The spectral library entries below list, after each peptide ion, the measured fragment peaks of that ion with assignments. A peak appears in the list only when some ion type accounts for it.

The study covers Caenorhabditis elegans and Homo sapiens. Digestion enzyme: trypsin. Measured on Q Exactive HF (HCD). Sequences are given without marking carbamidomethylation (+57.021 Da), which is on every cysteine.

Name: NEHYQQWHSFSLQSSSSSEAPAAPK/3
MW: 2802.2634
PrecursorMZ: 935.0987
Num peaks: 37
216.098 10 a(2)+
226.156 15 y(2)-H2O+
240.135 18 int APA
244.166 100 y(2)+
315.203 23 y(3)+
363.141 23 b(3)-H2O+
381.151 40 b(3)+
483.293 73 y(5)+
544.217 13 b(4)+
554.331 24 y(6)+
562.241 17 b(8)++
596.750 15 b(9)-H2O++
597.247 15 b(9)-NH3++
605.754 22 b(9)++
670.283 13 b(10)-H2O++
672.267 16 b(5)+
679.287 11 b(10)++
713.799 36 b(11)-H2O++
722.805 35 b(11)++
770.344 20 b(12)-H2O++
779.349 10 b(12)++
800.331 20 b(6)+
843.372 19 b(13)++
857.449 16 y(9)+
909.432 9 y(18)++
929.424 11 precursor-NH3+++
944.474 20 y(10)+
986.415 20 b(7)+
1031.501 22 y(11)+
1118.536 47 y(12)+
1123.466 10 b(8)+
1160.993 11 b(20)++
1229.555 14 y(13)-NH3+
1246.579 23 y(13)+
1359.665 10 y(14)+
1446.690 11 y(15)+
1680.787 11 y(17)+
How sure: secure, 99%

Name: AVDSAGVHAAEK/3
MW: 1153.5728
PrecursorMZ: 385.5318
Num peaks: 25
84.045 9 E-H2O immonium
84.081 25 K-NH3 immonium
88.040 6 D immonium
110.072 46 H immonium
129.066 6 int AG
129.102 29 y(1)-H2O+
130.087 22 y(1)-NH3+
143.118 100 a(2)+
147.113 27 y(1)+
171.113 17 b(2)+
175.072 19 int DS-CO
185.056 14 int DS-H2O
203.067 11 int DS
209.105 8 int HA
216.098 6 int SAG
258.145 6 a(3)+
278.149 6 y(5)++
331.125 6 int DSAG
347.192 7 y(3)+
365.192 8 int AGVH
391.710 7 y(8)++
418.230 11 y(4)+
435.230 6 y(9)++
555.289 13 y(5)+
711.378 11 y(7)+
How sure: secure, 99%

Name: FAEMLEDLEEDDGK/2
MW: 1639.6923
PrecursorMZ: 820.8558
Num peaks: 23
120.081 100 F immonium
129.102 29 y(1)-H2O+
147.113 21 y(1)+
191.118 62 a(2)+
201.087 16 int AE
204.135 27 y(2)+
215.139 74 int LE-CO
219.113 87 b(2)+
225.123 15 int LE-H2O
243.134 55 int LE
261.091 15 int EM
319.161 21 y(3)+
348.156 68 b(3)+
358.161 13 int LED
434.186 19 y(4)+
479.196 14 b(4)+
563.230 23 y(5)+
692.268 17 y(6)+
805.360 24 y(7)+
920.383 24 y(8)+
1049.427 33 y(9)+
1162.515 31 y(10)+
1293.548 19 y(11)+
How sure: secure, 99%